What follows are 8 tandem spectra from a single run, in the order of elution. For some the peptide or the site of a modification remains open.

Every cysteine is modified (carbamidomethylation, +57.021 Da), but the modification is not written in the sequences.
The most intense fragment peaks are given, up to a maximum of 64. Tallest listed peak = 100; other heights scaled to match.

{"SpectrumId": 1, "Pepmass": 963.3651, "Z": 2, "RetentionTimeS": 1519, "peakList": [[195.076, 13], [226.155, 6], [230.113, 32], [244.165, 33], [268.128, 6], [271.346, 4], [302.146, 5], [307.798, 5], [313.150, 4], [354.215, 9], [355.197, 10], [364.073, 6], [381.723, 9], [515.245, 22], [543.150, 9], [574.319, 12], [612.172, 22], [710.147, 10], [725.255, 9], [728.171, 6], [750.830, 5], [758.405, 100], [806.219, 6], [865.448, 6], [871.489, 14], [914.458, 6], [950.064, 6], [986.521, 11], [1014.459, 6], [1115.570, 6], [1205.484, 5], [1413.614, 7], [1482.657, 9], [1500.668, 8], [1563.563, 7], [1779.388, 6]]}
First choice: TQS[Phospho]S[Phospho]SCEDLPSTTQPK [0.35]; else TQSS[Phospho]S[Phospho]CEDLPSTTQPK [0.30]; else TQS[Phospho]SS[Phospho]CEDLPSTTQPK [0.25]
Peak labels (first sequence):
| m/z | ion |
|---|---|
| 244.165 | y2 |
| 574.319 | y5 |
| 758.405 | y7 |
| 871.489 | y8 |
| 986.521 | y9 |
| 230.113 | b2 |
| 226.155 | y2-H2O |
| 354.215 | y3-H2O |
| 355.197 | y3-NH3 |
| 515.245 | internal-PSTTQ |

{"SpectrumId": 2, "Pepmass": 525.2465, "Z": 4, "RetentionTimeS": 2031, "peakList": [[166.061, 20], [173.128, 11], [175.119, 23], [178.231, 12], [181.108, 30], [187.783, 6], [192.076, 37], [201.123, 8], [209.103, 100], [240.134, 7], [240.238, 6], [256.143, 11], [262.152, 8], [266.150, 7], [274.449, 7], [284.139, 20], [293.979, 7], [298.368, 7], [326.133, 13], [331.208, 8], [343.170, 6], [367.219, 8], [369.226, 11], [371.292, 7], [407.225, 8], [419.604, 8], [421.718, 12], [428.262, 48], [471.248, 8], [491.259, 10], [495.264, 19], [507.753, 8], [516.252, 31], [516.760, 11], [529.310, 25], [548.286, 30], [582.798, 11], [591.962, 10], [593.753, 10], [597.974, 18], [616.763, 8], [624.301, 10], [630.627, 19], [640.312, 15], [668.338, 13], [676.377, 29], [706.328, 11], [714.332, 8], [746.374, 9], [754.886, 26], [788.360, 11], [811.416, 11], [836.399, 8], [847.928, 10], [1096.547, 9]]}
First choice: AHPWTKDS[Phospho]PGAGHFTPGVR [0.99]
Peak labels:
| m/z | ion |
|---|---|
| 175.119 | y1 |
| 331.208 | y3 |
| 428.262 | y4 |
| 529.310 | y5 |
| 676.377 | y6 |
| 407.225 | y7(2+) |
| 471.248 | y9(2+) |
| 548.286 | y11(2+) |
| 630.627 | y17(3+) |
| 209.103 | b2 |
| 836.399 | b7 |
| 582.798 | y12-H3PO4(2+) |
| 640.312 | y13-H3PO4(2+) |
| 754.886 | y15-H3PO4(2+) |
| 847.928 | y16-H3PO4(2+) |
| 181.108 | a2 |
| 256.143 | internal-PW-CO |
| 284.139 | internal-PW |

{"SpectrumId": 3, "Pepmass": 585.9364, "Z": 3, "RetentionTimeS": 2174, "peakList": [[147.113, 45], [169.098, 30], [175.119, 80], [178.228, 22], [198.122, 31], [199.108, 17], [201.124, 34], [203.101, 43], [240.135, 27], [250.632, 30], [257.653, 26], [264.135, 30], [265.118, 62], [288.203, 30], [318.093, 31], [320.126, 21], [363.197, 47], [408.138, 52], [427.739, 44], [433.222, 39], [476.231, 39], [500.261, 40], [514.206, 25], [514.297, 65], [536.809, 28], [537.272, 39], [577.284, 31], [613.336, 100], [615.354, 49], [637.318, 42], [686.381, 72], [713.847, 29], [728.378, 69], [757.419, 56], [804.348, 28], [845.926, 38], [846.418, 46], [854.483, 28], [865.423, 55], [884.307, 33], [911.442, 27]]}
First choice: S[Phospho]PSPPPDGSPAATPEIR [0.60]; else SPS[Phospho]PPPDGSPAATPEIR [0.25]; else SPSPPPDGS[Phospho]PAATPEIR [0.05]
Peak labels (first sequence):
| m/z | ion |
|---|---|
| 175.119 | y1 |
| 288.203 | y2 |
| 514.297 | y4 |
| 257.653 | y4(2+) |
| 686.381 | y6 |
| 757.419 | y7 |
| 427.739 | y8(2+) |
| 804.348 | b9-H3PO4 |
| 240.135 | internal-PAA |

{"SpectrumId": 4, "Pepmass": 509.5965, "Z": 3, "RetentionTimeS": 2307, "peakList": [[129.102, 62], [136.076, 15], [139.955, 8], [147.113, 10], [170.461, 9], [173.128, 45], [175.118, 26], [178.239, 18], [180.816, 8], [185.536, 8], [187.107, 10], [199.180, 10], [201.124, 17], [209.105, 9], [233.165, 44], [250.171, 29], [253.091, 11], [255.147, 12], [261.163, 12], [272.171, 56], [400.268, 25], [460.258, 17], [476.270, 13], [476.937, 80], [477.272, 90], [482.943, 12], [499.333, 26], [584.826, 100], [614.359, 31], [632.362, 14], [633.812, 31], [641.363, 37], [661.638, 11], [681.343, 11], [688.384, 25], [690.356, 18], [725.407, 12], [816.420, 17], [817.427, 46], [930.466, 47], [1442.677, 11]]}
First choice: FLSRS[Phospho]LEDVKPR [0.65]; else FLS[Phospho]RSLEDVKPR [0.35]
Peak labels (first sequence):
| m/z | ion |
|---|---|
| 175.118 | y1 |
| 272.171 | y2 |
| 400.268 | y3 |
| 499.333 | y4 |
| 250.171 | y4(2+) |
| 614.359 | y5 |
| 633.812 | y10(2+) |
| 690.356 | y11(2+) |
| 261.163 | b2 |
| 255.147 | y2-NH3 |
| 584.826 | y10-H3PO4(2+) |
| 641.363 | y11-H3PO4(2+) |
| 681.343 | y11-H2O(2+) |
| 930.466 | b8-H3PO4 |
| 233.165 | a2 |
| 476.937 | precursor-H3PO4(3+) |
| 173.128 | internal-LS-CO |
| 201.124 | internal-LS |
| 477.272 | precursor-H3PO4(3+) M+1 |

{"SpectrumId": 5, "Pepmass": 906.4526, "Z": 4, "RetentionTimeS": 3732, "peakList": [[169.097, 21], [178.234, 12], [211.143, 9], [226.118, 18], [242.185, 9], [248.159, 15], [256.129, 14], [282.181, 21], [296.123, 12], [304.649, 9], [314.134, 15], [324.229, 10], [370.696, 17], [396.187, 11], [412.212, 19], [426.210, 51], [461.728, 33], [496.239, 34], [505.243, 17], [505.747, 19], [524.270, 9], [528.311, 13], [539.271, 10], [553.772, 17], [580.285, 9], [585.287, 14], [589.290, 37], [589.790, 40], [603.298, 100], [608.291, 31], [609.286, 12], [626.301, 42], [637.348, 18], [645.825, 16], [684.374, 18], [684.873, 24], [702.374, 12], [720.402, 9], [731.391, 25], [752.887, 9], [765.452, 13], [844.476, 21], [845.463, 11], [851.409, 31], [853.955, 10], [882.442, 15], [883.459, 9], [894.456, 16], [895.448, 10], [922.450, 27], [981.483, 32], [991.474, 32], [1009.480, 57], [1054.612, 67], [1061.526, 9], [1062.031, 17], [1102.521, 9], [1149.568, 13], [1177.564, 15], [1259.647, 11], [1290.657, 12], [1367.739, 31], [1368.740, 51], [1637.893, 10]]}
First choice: RHSGTSPQASPALLTEEGS[Phospho]PTAPTDPILKPEETK [0.75]; else RHSGTSPQASPALLTEEGSPT[Phospho]APTDPILKPEETK [0.10]
Peak labels (first sequence):
| m/z | ion |
|---|---|
| 248.159 | y2 |
| 603.298 | y5 |
| 731.391 | y6 |
| 844.476 | y7 |
| 1054.612 | y9 |
| 1367.739 | y12 |
| 684.374 | y12(2+) |
| 539.271 | b5 |
| 626.301 | b6 |
| 851.409 | b8 |
| 426.210 | b8(2+) |
| 922.450 | b9 |
| 461.728 | b9(2+) |
| 1009.480 | b10 |
| 505.243 | b10(2+) |
| 553.772 | b11(2+) |
| 1177.564 | b12 |
| 589.290 | b12(2+) |
| 1290.657 | b13 |
| 645.825 | b13(2+) |
| 702.374 | b14(2+) |
| 752.887 | b15(2+) |
| 585.287 | y5-H2O |
| 1061.526 | y20-H3PO4(2+) |
| 608.291 | b6-H2O |
| 304.649 | b6-H2O(2+) |
| 991.474 | b10-H2O |
| 496.239 | b10-H2O(2+) |
| 580.285 | b12-H2O(2+) |
| 894.456 | a9 |
| 981.483 | a10 |
| 1149.568 | a12 |
| 169.097 | internal-PA |
| 211.143 | internal-PI |
| 226.118 | internal-PQ |
| 242.185 | internal-LK |
| 256.129 | internal-ASP |
| 282.181 | internal-PAL |
| 296.123 | internal-PTD-H2O |
| 314.134 | internal-PTD |
| 324.229 | internal-PIL |
| 524.270 | internal-PTDPI |
| 505.747 | b10(2+) M+1 |
| 589.790 | b12(2+) M+1 |
| 684.873 | y12(2+) M+1 |
| 1062.031 | y20-H3PO4(2+) M+1 |
| 1368.740 | y12 M+1 |

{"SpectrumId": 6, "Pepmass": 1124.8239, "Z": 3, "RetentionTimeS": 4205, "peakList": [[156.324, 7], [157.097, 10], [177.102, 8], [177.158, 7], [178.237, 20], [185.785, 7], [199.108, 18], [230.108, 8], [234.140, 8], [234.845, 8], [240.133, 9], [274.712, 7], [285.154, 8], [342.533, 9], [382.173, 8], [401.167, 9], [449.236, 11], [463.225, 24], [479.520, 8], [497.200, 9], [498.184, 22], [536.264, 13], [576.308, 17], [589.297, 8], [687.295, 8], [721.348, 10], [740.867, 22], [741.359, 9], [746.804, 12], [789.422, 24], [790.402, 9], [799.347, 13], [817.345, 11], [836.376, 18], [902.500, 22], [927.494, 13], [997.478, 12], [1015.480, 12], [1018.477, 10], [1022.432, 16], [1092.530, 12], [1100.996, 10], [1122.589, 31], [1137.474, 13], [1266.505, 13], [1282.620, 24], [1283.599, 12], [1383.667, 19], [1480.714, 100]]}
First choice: KKPS[Phospho]TDEQTS[Phospho]SAEEDVPTCGYLNVLSNSR [0.15]; else KKPS[Phospho]TDEQTSS[Phospho]AEEDVPTCGYLNVLSNSR [0.15]; else KKPSTDEQTS[Phospho]S[Phospho]AEEDVPTCGYLNVLSNSR [0.10]; else KKPSTDEQT[Phospho]S[Phospho]SAEEDVPTCGYLNVLSNSR [0.10]
Peak labels (first sequence):
| m/z | ion |
|---|---|
| 463.225 | y4 |
| 576.308 | y5 |
| 789.422 | y7 |
| 902.500 | y8 |
| 1122.589 | y10 |
| 1282.620 | y11 |
| 1383.667 | y12 |
| 1480.714 | y13 |
| 740.867 | y13(2+) |
| 790.402 | y14(2+) |
| 199.108 | internal-PT |

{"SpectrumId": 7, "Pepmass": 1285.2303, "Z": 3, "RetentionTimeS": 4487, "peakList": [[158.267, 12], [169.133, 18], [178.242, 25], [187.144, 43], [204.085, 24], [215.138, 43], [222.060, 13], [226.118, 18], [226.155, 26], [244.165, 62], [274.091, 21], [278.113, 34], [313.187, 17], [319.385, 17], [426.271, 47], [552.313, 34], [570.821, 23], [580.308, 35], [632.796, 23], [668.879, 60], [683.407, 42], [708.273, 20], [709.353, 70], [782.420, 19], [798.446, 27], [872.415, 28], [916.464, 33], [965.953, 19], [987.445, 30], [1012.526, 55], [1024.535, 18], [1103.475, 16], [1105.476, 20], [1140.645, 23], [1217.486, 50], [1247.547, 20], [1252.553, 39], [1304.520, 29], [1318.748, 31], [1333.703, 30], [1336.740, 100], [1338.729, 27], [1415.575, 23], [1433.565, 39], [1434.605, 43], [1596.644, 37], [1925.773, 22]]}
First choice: TLLDHEYDDDSEYNVDSYNMPVKDVDKELS[Phospho]PK [0.99]
Peak labels:
| m/z | ion |
|---|---|
| 244.165 | y2 |
| 215.138 | b2 |
| 580.308 | b5 |
| 709.353 | b6 |
| 872.415 | b7 |
| 987.445 | b8 |
| 1217.486 | b10 |
| 1304.520 | b11 |
| 1433.565 | b12 |
| 1596.644 | b13 |
| 226.155 | y2-H2O |
| 313.187 | y3-H3PO4 |
| 426.271 | y4-H3PO4 |
| 683.407 | y6-H3PO4 |
| 798.446 | y7-H3PO4 |
| 1012.526 | y9-H3PO4 |
| 570.821 | y10-H3PO4(2+) |
| 1336.740 | y12-H3PO4 |
| 668.879 | y12-H3PO4(2+) |
| 916.464 | y16-H3PO4(2+) |
| 1415.575 | b12-H2O |
| 708.273 | b12-H2O(2+) |
| 187.144 | a2 |
| 552.313 | a5 |
| 1252.553 | precursor-H3PO4(3+) |
| 278.113 | internal-YN |

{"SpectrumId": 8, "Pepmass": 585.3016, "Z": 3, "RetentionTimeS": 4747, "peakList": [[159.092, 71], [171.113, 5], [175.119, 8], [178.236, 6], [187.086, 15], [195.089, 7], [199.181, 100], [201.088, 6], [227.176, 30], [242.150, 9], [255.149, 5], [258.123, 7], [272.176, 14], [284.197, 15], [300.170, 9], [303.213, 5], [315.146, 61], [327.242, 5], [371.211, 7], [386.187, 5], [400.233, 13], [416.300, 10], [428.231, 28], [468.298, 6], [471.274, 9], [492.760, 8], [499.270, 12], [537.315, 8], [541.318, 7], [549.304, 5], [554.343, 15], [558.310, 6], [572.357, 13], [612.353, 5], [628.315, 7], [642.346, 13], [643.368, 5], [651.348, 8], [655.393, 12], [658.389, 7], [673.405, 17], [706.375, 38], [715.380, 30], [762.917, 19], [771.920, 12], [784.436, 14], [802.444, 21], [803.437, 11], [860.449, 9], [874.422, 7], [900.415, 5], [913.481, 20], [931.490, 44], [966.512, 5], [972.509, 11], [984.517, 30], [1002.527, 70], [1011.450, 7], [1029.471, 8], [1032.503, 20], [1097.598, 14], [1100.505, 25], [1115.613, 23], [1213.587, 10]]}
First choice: ILGAWLAEETSS[Phospho]LRK [0.55]; else ILGAWLAEETS[Phospho]SLRK [0.35]
Peak labels (first sequence):
| m/z | ion |
|---|---|
| 303.213 | y2 |
| 416.300 | y3 |
| 386.187 | y6(2+) |
| 900.415 | y7 |
| 1029.471 | y8 |
| 1100.505 | y9 |
| 1213.587 | y10 |
| 227.176 | b2 |
| 284.197 | b3 |
| 541.318 | b5 |
| 572.357 | y5-H3PO4 |
| 673.405 | y6-H3PO4 |
| 802.444 | y7-H3PO4 |
| 931.490 | y8-H3PO4 |
| 1011.450 | y8-H2O |
| 1002.527 | y9-H3PO4 |
| 1115.613 | y10-H3PO4 |
| 558.310 | y10-H3PO4(2+) |
| 651.348 | y11-H3PO4(2+) |
| 715.380 | y13-H3PO4(2+) |
| 771.920 | y14-H3PO4(2+) |
| 199.181 | a2 |
| 171.113 | internal-LG |
| 201.088 | internal-AE |
| 242.150 | internal-LGA |
| 258.123 | internal-AW |
| 272.176 | internal-WL-CO |
| 300.170 | internal-WL |
| 315.146 | internal-GAW |
| 371.211 | internal-AWL |
| 428.231 | internal-LGAW |
| 159.092 | imm. W |

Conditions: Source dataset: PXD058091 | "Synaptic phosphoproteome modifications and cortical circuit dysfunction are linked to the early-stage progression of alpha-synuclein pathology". The sample derives from Mus musculus. Mice were injected in the cortex or striatum with mouse alpha-synuclein preformed fibrils (PFFs) or monomeric alpha-synuclein as control to model early synucleinopathy. Phosphoproteomics of sensorimotor cortex homogenates 3 months post-injection compares PFF- versus monomer-injected animals for each injection site. The sample: strain: C57; material: sensorimotor cortex homogenate; treatment: alpha-synuclein preformed fibrils; time: 3 months post-injection; extract: phosphopeptide enrichment (PolyMAC). enzyme=trypsin. These are HCD spectra acquired on Orbitrap Fusion Lumos.